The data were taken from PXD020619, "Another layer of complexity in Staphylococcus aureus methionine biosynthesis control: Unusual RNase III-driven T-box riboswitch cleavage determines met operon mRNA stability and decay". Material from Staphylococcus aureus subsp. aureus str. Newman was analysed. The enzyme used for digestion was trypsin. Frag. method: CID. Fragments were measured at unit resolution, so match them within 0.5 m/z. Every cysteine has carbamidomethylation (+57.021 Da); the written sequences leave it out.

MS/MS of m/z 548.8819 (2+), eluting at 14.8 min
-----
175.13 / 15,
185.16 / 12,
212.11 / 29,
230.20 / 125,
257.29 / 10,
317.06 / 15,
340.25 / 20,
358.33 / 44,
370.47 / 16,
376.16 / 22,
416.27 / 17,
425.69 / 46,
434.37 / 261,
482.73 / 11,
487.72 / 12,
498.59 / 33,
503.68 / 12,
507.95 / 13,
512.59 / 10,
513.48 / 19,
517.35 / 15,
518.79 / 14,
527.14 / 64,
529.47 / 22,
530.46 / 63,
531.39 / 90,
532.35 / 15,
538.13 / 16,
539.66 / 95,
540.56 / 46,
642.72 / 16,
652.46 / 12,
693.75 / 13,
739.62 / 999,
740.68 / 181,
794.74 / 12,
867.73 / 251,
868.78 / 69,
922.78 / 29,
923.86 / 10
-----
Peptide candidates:
1) TKKPILLKR (0.99)
Calculated monoisotopic mass: 1095.7492 Da
Precursor mass error: +0.0 ppm
Explained intensity: 78%
Bond coverage: 5 of 8
Species: Staphylococcus aureus
Precursor neutral mass: 1095.749 Da
Annotation: b2-H2O = 212.11; b2 = 230.20; b3-H2O = 340.25; b3 = 358.33; y7++ = 434.37; y8++ = 498.59; y4 = 529.47; precursor-H2O++ = 539.66; y6 = 739.62; y6 13C = 740.68; y7 = 867.73; y7 13C = 868.78; b8 = 922.78; b8 13C = 923.86